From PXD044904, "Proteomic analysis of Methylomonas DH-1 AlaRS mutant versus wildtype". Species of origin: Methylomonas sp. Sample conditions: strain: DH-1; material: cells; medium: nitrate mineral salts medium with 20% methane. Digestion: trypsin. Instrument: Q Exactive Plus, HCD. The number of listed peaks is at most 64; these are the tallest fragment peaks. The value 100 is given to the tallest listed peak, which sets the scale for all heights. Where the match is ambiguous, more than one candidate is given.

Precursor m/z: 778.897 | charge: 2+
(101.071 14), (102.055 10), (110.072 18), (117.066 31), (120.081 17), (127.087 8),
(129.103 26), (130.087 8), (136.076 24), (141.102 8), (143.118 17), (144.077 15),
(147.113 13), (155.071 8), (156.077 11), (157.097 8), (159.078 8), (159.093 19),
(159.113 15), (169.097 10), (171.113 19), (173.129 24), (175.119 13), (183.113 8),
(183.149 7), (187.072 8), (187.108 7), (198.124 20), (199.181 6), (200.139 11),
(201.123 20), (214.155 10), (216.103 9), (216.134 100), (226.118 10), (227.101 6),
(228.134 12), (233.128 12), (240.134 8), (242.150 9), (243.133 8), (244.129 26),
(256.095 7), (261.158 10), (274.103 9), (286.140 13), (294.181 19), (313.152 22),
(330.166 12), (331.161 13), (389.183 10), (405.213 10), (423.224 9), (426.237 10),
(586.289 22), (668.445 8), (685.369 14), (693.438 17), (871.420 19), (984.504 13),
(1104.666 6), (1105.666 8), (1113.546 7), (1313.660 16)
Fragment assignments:
147.11  y1
294.18  y2
423.22  y3
586.29  y4
871.42  y7
984.50  y8
1113.55  y9
1313.66  y11
244.13  b2
331.16  b3
129.10  y1-H2O
130.09  y1-NH3
405.21  y3-H2O
226.12  b2-H2O
313.15  b3-H2O
426.24  b4-H2O
117.07  a1
216.13  a2
143.12  internal LG-CO
159.08  internal GE-CO
159.11  internal VS-CO
169.10  internal VS-H2O
171.11  internal LG
173.13  internal SL-CO
183.11  internal SL-H2O
187.07  internal GE
187.11  internal VS
201.12  internal SL
243.13  internal LE
286.14  internal GEV
330.17  internal SLE
102.06  imm. E
120.08  imm. F
136.08  imm. Y
Best hit: (cam)-SVSLELGEVYEFK (medium, 65%)